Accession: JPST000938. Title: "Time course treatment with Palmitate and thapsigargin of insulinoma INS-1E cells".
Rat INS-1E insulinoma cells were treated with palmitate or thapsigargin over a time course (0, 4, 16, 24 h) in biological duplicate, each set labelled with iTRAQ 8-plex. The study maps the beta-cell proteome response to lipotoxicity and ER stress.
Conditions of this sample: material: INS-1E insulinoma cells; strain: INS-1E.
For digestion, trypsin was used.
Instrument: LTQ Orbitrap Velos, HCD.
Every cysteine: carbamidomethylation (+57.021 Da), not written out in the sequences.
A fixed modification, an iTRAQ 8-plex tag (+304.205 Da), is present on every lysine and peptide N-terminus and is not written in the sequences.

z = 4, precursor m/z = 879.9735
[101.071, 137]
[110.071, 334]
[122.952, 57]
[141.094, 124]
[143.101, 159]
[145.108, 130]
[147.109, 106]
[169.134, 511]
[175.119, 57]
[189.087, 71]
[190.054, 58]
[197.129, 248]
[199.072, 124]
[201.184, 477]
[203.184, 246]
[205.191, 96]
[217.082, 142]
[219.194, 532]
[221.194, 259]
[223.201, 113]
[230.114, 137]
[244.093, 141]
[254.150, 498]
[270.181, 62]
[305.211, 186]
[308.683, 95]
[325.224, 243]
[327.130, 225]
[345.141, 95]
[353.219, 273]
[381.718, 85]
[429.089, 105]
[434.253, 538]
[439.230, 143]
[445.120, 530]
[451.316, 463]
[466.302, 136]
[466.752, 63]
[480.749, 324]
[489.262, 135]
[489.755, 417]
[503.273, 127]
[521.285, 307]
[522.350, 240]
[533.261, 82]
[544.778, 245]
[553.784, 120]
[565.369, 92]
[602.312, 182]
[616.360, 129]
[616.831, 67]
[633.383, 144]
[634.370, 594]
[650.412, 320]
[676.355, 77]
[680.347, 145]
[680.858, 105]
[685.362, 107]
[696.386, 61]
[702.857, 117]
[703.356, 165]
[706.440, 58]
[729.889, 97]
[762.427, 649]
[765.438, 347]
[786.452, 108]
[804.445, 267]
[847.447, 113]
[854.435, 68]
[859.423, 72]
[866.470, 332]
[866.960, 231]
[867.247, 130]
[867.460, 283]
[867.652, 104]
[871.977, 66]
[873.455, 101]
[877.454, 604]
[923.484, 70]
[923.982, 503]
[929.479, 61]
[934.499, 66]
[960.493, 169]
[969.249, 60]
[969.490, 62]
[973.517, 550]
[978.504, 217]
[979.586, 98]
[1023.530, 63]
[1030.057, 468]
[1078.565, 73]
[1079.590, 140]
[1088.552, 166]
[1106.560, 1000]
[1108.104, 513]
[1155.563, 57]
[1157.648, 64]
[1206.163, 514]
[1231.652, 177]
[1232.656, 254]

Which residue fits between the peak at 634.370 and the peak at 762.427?
Subtraction gives 128.057, which matches the residue mass of glutamine (Q) (128.059).

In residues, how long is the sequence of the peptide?
Residues: 23.

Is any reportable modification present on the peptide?
Nope.

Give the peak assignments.
y(1) = 451.316 | y(2) = 522.350 | y(3) = 650.412 | y(4) = 765.438 | y(7)(2+) = 706.440 | y(8)(2+) = 786.452 | y(9)(2+) = 866.470 | y(10)(2+) = 923.982 | y(11)(2+) = 973.517 | y(12)(2+) = 1030.057 | y(13)(2+) = 1079.590 | y(14)(2+) = 1108.104 | y(16)(2+) = 1206.163 | y(16)(3+) = 804.445 | b(1) = 434.253 | b(2) = 521.285 | b(3) = 634.370 | b(4) = 762.427 | b(5) = 877.454 | b(6) = 978.504 | b(7) = 1106.560 | y(3)-NH3 = 633.383 | b(2)-H2O = 503.273 | b(3)-H2O = 616.360 | b(6)-H2O = 960.493 | b(7)-H2O = 1088.552 | a(7) = 1078.565 | internal PV-CO = 169.134 | internal DT-CO = 189.087 | internal PV = 197.129 | internal DT-H2O = 199.072 | internal DT = 217.082 | internal TQ = 230.114 | internal QD = 244.093 | internal PVG = 254.150 | internal GVL = 270.181 | internal QDT-H2O = 327.130 | internal QDT = 345.141 | internal PVGV = 353.219 | internal PVGVL = 466.302 | internal PVGVLV = 565.369 | immonium Q = 101.071 | intact tag = 305.211 | y(9)(2+) iso1 = 866.960 | y(9)(2+) iso2 = 867.460

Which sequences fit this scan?
1. ESLQDTQPVGVLVDCCKTLDQAK	99%

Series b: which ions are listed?
b1, b2, b3, b4, b5, b6 and b7.

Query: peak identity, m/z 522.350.
What appears at m/z 522.350 is y(2), namely the last 2 residues (AK), charge 1+.

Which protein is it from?
RNA cytidine acetyltransferase (Nat10, A6HNS0, Rattus norvegicus), residues 240 to 262; the same sequence is also encoded elsewhere (other genes: 1).